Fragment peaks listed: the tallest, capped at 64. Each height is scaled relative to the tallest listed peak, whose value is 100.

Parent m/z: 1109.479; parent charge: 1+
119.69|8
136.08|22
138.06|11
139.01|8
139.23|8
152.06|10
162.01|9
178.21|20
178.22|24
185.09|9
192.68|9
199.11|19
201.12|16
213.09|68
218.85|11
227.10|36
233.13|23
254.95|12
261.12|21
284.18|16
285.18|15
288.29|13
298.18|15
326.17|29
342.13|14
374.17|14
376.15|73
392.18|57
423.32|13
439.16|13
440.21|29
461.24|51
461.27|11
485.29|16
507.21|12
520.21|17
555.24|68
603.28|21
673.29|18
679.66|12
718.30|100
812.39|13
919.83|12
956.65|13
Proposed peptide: YPDINDPEF
P(correct): 98%
Modifications: none
Theoretical neutral mass: 1108.4713 Da
Matched intensity: 48%
Bonds covered: 4 of 8
From protein: Cyclic nucleotide-gated channel alpha-1 (CNGA1, P29973)
Residues: 330-338
Protein's organism: Homo sapiens
Observed mass: 1108.472 Da
Peak identities: 392.18 (y3), 507.21 (y4), 261.12 (b2), 376.15 (b3), 603.28 (b5), 718.30 (b6), 374.17 (y3-H2O), 233.13 (a2), 326.17 (int(PDI)), 342.13 (int(DPE)), 440.21 (int(PDIN)), 555.24 (int(PDIND)), 136.08 (imm Y)

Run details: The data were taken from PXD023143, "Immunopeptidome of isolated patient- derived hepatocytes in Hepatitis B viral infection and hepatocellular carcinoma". organism=Homo sapiens. Sample details: extract: HLA-I bound peptides (immunoprecipitation). No protease step here; the peptides were measured undigested. Instrument = Orbitrap Fusion Lumos; fragmentation = HCD.